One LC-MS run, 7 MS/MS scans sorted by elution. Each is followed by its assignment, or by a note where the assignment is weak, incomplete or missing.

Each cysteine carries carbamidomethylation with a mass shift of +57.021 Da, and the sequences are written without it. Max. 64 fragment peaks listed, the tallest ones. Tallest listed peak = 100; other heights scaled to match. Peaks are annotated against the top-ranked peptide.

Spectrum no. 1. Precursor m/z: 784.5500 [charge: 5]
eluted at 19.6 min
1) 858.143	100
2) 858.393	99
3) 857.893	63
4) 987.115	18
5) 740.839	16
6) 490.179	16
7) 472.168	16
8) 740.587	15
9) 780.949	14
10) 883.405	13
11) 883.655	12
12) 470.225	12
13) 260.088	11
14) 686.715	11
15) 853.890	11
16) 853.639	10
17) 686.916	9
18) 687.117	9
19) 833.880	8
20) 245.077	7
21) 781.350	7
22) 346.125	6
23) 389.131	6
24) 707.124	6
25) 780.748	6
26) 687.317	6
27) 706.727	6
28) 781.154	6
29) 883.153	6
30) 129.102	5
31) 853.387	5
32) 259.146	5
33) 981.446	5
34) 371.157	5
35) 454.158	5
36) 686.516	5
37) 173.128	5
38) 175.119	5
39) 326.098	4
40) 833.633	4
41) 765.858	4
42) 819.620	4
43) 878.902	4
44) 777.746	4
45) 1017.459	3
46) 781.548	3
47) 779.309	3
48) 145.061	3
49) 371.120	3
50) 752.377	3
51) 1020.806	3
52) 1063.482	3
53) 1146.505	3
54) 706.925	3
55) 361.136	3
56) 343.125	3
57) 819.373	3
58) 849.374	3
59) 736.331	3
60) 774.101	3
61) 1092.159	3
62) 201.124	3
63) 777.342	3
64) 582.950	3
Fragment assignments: 175.119 is y1, 259.146 is y4++, 752.377 is y14++, 582.950 is y16+++, 1017.459 is y19++, 987.115 is y28+++, 1092.159 is y31+++, 145.061 is b2, 260.088 is b3, 389.131 is b4, 490.179 is b5, 371.120 is b4-H2O, 472.168 is b5-H2O, 740.839 is b16-H2O++, 361.136 is a4, 780.748 is precursor-H2O^5, 780.949 is precursor-NH3^5, 346.125 is int(DET), 371.157 is int(PGSE), 470.225 is int(PGSEV), 781.154 is precursor-NH3^5 13C, 781.350 is precursor-NH3^5 13C2, 781.548 is precursor-NH3^5 13C3
Call: SGDETPGSEVPGDKAAEEQGDDQDSEKSKPAGSDGERR via the M+1 peak
Assignment confidence: fairly confident, 85%
Protein's organism: Homo sapiens

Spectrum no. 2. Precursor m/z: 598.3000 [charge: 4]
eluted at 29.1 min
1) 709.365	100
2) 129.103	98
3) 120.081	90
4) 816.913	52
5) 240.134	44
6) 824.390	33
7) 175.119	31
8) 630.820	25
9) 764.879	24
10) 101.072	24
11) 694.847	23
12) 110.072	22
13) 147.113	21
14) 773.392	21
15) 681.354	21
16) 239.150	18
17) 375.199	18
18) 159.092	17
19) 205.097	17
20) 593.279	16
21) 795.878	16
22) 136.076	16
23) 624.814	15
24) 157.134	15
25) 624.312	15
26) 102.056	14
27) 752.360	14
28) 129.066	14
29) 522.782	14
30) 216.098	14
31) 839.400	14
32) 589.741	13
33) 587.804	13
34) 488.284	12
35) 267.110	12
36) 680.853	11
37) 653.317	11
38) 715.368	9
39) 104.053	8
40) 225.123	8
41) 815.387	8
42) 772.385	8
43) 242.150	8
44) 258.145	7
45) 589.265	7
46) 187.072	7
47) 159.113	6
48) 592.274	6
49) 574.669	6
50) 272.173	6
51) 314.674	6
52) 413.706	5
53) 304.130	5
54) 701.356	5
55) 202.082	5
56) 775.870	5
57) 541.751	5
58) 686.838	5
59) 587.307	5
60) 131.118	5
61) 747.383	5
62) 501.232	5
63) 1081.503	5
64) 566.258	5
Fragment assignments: 175.119 is y1, 375.199 is y3, 488.284 is y4, 747.383 is y6, 624.312 is y10++, 680.853 is y11++, 709.365 is y12++, 773.392 is y13++, 816.913 is y14++, 258.145 is b2, 240.134 is b2-H2O, 102.056 is a1, 501.232 is int(PSTSQ), 101.072 is imm. Q, 104.053 is imm. M, 624.814 is y10++ 13C
Call: Q(deam)KPSTSQSQGLTRQDQMIAER
Assignment confidence: leaning, 80%
Not ruled out: QKPSTSQ(deam)SQGLTRQDQMIAER (doubtful, 15%)
The site of the modification is ambiguous.
Protein's organism: Homo sapiens

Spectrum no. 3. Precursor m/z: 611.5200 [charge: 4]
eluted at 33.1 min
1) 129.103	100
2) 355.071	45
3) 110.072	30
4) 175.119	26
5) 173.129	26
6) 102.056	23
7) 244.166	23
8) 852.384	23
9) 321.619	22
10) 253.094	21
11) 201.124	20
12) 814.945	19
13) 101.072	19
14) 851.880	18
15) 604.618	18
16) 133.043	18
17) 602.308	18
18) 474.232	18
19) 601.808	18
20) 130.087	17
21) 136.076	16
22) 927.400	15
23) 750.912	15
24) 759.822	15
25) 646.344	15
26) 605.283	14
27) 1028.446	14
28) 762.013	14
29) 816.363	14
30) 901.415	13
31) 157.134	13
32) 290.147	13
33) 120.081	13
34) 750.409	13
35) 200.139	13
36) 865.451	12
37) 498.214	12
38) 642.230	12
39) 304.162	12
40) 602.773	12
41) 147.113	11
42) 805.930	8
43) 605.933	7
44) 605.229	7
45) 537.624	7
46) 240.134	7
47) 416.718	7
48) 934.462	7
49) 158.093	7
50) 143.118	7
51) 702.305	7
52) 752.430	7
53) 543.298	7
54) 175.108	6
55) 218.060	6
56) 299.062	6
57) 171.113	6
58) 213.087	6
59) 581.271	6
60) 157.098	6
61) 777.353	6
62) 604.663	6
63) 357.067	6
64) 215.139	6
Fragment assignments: 175.119 is y1, 498.214 is y3, 927.400 is y7, 1028.446 is y8, 702.305 is y11++, 759.822 is y12++, 816.363 is y13++, 851.880 is y14++, 901.415 is y15++, 218.060 is b2, 642.230 is b6, 321.619 is b6++, 158.093 is y1-NH3, 133.043 is a1, 102.056 is imm. E, 110.072 is imm. H, 136.076 is imm. Y, 852.384 is y14++ 13C
Call: CGETGHVAIN(deam)CSKTSEVNCYR
Assignment confidence: confident, 99%
Protein's organism: Homo sapiens

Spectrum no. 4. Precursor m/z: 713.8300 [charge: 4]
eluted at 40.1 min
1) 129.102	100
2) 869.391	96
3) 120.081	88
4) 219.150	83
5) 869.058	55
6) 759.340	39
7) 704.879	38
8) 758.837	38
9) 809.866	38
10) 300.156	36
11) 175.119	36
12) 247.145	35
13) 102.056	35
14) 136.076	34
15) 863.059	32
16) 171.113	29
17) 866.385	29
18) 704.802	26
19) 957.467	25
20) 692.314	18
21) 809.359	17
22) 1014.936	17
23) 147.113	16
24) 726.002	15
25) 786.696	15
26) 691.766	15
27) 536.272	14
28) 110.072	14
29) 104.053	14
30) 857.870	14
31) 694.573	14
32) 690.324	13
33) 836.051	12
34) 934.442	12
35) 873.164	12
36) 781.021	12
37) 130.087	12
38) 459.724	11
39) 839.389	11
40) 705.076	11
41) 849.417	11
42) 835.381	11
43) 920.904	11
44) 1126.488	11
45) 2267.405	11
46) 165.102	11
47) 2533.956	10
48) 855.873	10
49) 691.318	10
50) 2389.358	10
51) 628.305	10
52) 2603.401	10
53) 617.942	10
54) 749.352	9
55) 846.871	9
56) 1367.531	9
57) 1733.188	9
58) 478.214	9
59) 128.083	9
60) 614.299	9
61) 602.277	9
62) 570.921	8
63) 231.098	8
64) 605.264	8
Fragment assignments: 175.119 is y1, 536.272 is y9++, 758.837 is y13++, 809.359 is y14++, 866.385 is y15++, 749.352 is y20+++, 835.381 is y22+++, 869.058 is y23+++, 247.145 is b2, 857.870 is y15-NH3++, 1014.936 is y18-H2O++, 219.150 is a2, 102.056 is imm. E, 110.072 is imm. H, 120.081 is imm. F, 759.340 is y13++ 13C, 809.866 is y14++ 13C, 869.391 is y23+++ 13C
Call: VFTEEAKDSLNTSENDSEHQTNVTR via the M+1 peak
Assignment confidence: fairly confident, 90%
Protein's organism: Homo sapiens

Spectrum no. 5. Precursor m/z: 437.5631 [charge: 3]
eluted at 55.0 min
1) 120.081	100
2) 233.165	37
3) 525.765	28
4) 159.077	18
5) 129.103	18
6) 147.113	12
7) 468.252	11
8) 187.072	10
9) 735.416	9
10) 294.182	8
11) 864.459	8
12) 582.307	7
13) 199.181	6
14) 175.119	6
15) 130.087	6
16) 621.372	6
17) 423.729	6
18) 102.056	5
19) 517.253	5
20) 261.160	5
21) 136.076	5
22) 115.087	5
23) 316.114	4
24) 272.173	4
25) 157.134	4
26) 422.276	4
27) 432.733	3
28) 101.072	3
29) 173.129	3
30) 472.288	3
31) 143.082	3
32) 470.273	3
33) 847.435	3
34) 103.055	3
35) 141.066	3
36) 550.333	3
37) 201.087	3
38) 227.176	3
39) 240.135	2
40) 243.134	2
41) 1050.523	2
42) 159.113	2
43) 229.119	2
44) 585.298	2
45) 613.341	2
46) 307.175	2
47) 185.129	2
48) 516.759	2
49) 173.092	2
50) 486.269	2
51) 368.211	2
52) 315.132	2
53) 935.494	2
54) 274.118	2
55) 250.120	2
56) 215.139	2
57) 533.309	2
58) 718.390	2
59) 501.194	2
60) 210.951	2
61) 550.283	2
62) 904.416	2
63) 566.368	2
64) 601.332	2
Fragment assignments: 147.113 is y1, 294.182 is y2, 422.276 is y3, 550.333 is y4, 621.372 is y5, 735.416 is y6, 368.211 is y6++, 864.459 is y7, 432.733 is y7++, 935.494 is y8, 468.252 is y8++, 1050.523 is y9, 525.765 is y9++, 582.307 is y10++, 261.160 is b2, 129.103 is y1-H2O, 130.087 is y1-NH3, 533.309 is y4-NH3, 718.390 is y6-NH3, 847.435 is y7-NH3, 423.729 is y7-H2O++, 516.759 is y9-H2O++, 517.253 is y9-NH3++, 233.165 is a2, 159.077 is int(N(deam)A-CO), 173.092 is int(AE-CO), 187.072 is int(N(deam)A), 201.087 is int(AE), 229.119 is int(LN(deam)), 315.132 is int(AEN), 316.114 is int(N(deam)AE), 101.072 is imm. Q, 102.056 is imm. E, 120.081 is imm. F
Call: FLN(deam)AENAQKFK
Assignment confidence: confident, 99%
Protein's organism: Homo sapiens

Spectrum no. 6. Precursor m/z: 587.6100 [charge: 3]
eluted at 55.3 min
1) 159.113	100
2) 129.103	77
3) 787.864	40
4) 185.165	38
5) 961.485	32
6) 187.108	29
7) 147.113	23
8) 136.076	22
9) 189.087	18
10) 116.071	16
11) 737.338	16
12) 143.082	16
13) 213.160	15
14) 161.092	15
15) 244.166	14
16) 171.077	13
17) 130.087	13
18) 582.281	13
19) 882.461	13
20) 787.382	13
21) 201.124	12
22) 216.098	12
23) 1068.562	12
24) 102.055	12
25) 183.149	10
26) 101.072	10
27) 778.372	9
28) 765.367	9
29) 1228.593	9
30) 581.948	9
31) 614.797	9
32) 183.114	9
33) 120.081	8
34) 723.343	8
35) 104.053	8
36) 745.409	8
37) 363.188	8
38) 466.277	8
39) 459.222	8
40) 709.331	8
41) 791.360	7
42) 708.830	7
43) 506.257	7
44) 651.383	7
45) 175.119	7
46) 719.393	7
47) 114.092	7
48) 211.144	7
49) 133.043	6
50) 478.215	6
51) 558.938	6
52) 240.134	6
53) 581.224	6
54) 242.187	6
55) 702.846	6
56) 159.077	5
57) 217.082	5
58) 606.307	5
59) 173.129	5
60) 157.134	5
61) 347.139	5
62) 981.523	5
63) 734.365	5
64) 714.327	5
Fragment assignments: 147.113 is y1, 363.188 is y3, 478.215 is y4, 606.307 is y5, 719.393 is y6, 882.461 is y7, 981.523 is y8, 1068.562 is y9, 1228.593 is y10, 614.797 is y10++, 708.830 is y12++, 737.338 is y13++, 787.864 is y14++, 187.108 is b2, 129.103 is y1-H2O, 130.087 is y1-NH3, 159.113 is a2, 216.098 is int(TGG), 347.139 is int(CSV), 102.055 is imm. E, 104.053 is imm. M, 133.043 is imm. C(cam), 136.076 is imm. Y, 709.331 is y12++ 13C
Call: SVTGGMCSVYLKDSEK
Assignment confidence: confident, 99%
Protein's organism: Homo sapiens

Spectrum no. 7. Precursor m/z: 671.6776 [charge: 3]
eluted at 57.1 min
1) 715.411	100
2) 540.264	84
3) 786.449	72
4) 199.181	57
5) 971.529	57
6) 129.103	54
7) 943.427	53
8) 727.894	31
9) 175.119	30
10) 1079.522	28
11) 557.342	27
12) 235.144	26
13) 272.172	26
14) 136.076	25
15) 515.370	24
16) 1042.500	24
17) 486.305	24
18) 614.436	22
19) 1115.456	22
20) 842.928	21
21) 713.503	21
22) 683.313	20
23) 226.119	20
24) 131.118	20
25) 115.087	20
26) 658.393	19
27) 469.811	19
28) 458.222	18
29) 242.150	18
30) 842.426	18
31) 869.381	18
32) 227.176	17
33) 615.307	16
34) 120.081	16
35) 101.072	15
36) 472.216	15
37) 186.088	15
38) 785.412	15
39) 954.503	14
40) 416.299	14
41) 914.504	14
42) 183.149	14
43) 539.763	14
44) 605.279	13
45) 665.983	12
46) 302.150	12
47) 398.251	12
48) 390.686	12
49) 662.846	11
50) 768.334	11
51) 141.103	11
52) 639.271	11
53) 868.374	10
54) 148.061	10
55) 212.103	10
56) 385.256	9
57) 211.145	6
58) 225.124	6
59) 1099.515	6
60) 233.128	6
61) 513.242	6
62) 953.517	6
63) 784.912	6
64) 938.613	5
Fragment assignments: 175.119 is y1, 272.172 is y2, 385.256 is y3, 486.305 is y4, 557.342 is y5, 658.393 is y6, 715.411 is y7, 786.449 is y8, 914.504 is y9, 971.529 is y10, 472.216 is b5, 683.313 is b8, 390.686 is b9++, 943.427 is b10, 1042.500 is b11, 1099.515 is b12, 235.144 is y4-NH3++, 953.517 is y10-H2O, 954.503 is y10-NH3, 226.119 is b2-NH3, 513.242 is b11-NH3++, 183.149 is int(LP-CO), 186.088 is int(GQ), 211.145 is int(LP), 212.103 is int(GGP), 101.072 is imm. Q, 136.076 is imm. Y
Call: KNGN(deam)GGPGPYVGQAGTATLPR
Assignment confidence: leaning, 75%
Not ruled out: KN(deam)GNGGPGPYVGQAGTATLPR (doubtful, 25%)
The site of the modification is ambiguous.
Protein's organism: Homo sapiens

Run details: Source species: Homo sapiens. Sample conditions: strain: K562; material: cytoplasmic fraction; extract: total protein; method: nanoLC-MS/MS Q Exactive Plus, data-dependent. The protease here was trypsin. Fragmentation was done with HCD.